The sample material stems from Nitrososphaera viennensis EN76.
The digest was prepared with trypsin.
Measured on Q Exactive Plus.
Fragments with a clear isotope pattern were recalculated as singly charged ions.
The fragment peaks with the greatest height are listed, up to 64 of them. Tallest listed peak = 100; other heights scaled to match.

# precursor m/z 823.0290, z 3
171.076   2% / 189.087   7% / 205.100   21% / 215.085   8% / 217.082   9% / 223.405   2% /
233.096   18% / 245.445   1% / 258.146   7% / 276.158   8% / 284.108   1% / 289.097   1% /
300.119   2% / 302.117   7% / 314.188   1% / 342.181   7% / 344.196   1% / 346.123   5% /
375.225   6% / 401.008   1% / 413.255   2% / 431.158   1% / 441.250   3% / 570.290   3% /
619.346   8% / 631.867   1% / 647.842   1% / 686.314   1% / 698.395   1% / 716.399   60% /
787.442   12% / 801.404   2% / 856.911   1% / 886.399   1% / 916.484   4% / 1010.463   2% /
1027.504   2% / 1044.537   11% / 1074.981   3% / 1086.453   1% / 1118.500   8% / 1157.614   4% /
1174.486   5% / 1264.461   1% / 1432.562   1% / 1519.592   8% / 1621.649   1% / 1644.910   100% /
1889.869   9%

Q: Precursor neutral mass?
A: Taking the proton mass 1.00728 off the m/z and then multiplying by 3 gives 2466.065 Da.

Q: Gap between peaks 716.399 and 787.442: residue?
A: They sit 71.043 apart, and that matches alanine (A) (residue mass 71.037).

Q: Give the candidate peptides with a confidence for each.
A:
1. MTSEEC(cam)QFC(cam)HIQEAPPFVEK 99%

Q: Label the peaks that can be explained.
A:
mz,ion
171.076,int. TS-H2O
189.087,int. TS
205.100,a2
215.085,b2-H2O
217.082,int. SE
233.096,b2
258.146,y2-H2O
276.158,y2
289.097,int. C(cam)Q
302.117,b3-H2O
342.181,int. PPF
344.196,int. PFV
346.123,int. SEE
375.225,y3
431.158,b4-H2O
441.250,int. PPFV
570.290,int. PPFVE
619.346,y5
647.842,y11++
698.395,y6-H2O
716.399,y6
787.442,y7
801.404,y13++
856.911,y14-NH3++
916.484,y8
1027.504,y9-NH3
1044.537,y9
1157.614,y10
1889.869,y15

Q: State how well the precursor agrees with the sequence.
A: -0.1 ppm, based on a calculated m/z of 823.0291.

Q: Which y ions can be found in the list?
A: y2, y3, y5, y6, y7, y8, y9, y10, y11, y13 and y15.

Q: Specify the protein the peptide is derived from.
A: DUF2024 domain-containing protein (NVIE_000080, A0A060HFN5), residues 61 to 80.